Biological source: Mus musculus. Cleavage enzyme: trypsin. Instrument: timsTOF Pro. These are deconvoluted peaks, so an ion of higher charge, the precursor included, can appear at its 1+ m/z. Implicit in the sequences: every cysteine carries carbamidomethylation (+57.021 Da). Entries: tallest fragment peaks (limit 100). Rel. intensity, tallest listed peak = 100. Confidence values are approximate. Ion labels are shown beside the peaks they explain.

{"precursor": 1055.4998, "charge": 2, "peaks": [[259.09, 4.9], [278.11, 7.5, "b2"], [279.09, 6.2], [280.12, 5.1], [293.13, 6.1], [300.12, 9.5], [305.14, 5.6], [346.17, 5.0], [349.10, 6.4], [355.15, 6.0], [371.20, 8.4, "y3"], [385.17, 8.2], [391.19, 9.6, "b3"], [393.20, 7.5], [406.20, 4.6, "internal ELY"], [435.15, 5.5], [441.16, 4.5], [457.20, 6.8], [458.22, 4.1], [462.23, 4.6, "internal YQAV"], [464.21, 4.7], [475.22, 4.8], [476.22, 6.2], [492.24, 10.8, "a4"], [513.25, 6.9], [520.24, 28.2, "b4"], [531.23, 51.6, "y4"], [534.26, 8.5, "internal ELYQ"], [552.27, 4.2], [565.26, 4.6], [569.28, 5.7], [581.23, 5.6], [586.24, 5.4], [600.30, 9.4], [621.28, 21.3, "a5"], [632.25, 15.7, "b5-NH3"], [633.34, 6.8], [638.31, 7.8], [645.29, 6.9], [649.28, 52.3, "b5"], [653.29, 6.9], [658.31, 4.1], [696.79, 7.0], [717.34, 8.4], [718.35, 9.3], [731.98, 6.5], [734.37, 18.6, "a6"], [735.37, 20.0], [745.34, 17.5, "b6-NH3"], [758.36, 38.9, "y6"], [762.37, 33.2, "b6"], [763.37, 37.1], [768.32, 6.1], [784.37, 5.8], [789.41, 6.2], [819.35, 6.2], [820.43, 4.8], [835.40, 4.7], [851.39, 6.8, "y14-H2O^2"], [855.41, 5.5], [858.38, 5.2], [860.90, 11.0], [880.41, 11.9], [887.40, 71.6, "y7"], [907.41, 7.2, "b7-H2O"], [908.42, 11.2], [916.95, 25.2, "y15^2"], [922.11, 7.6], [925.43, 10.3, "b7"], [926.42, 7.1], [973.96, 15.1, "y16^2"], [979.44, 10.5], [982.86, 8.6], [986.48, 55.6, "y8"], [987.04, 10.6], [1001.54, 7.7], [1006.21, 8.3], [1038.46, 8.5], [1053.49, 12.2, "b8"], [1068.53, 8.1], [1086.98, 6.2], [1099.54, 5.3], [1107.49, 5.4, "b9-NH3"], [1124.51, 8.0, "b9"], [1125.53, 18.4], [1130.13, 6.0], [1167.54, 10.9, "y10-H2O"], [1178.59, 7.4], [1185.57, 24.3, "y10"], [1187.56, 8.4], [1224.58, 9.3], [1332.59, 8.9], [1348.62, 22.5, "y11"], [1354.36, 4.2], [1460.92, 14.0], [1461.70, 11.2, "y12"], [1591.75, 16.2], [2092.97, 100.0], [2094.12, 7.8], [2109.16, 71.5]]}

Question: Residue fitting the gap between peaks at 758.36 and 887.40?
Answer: That is a gap of 129.04, so it matches glutamate (E) (residue mass 129.04).

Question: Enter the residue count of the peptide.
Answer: Peptide length = 17 residues.

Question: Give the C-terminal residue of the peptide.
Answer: K, that is, lysine.

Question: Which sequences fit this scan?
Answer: YNLEELYQAVENLCSHK
Reliability: confident

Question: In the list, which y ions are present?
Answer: y3, y4, y6, y7, y8, y10, y11, y12, y15 and y16.

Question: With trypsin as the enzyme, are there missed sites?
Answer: No missed cleavages.